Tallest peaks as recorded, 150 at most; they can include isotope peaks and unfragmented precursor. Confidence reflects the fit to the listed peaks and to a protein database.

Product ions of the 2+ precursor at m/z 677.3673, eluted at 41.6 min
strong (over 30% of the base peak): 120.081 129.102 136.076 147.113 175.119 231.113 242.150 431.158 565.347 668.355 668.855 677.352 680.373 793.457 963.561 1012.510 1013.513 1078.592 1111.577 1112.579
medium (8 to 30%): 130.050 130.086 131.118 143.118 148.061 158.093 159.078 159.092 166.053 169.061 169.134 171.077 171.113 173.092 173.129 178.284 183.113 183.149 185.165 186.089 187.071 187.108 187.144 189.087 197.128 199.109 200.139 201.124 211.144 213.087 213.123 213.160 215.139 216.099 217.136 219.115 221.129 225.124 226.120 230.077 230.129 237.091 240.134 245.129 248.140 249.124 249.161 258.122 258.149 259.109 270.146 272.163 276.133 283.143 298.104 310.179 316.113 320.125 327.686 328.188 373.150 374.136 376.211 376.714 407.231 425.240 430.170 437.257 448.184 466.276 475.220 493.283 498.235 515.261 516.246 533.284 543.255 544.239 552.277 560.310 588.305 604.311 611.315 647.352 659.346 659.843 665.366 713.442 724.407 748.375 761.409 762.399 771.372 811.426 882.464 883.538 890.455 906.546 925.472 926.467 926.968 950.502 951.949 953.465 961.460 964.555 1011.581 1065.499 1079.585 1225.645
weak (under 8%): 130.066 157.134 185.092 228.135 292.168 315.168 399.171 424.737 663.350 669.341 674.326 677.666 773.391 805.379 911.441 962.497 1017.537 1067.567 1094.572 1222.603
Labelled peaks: 147.113 y1 +K; 466.276 y3 +YR; 565.347 y4 +V; 680.373 y5 +D; 793.457 y6 +I; 906.546 y7 +L; 963.561 y8 +G; 1078.592 y9 +N[+0.9840]; 1225.645 y10 +F; 276.133 b2 +QF; 448.184 b4 +N[+0.9840]G; 604.311 b10(2+); 129.102 y1-H2O; 130.086 y1-NH3; 663.350 y5-NH3; 258.122 b2-H2O; 259.109 b2-NH3; 373.150 b3-H2O; 374.136 b3-NH3; 430.170 b4-H2O; 431.158 b4-NH3; 543.255 b5-H2O; 544.239 b5-NH3; 771.372 b7-H2O; 248.140 a2; 668.355 p-H2O(2+); 320.125 internal-FN[+0.9840]G; 328.188 internal-IDV; 120.081 imm F; 136.076 imm Y; 668.855 p-H2O(2+) M+1
Assignment: QFN[+0.9840]GLIDVYRK (almost certain)
Modified residues: deamidation on N3 | Elemental formula: C62H96N16O18 | Bonds covered: 9 of 10 | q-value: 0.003 | Neutral mass: 1352.720 Da

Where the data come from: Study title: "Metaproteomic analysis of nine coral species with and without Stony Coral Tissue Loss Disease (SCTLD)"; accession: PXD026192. The sample: organism: Pseudodiploria clivosa; material: coral nubbin (tissue with skeleton). Digest: trypsin. The mass spectrometer used for acquisition was Orbitrap Fusion Lumos.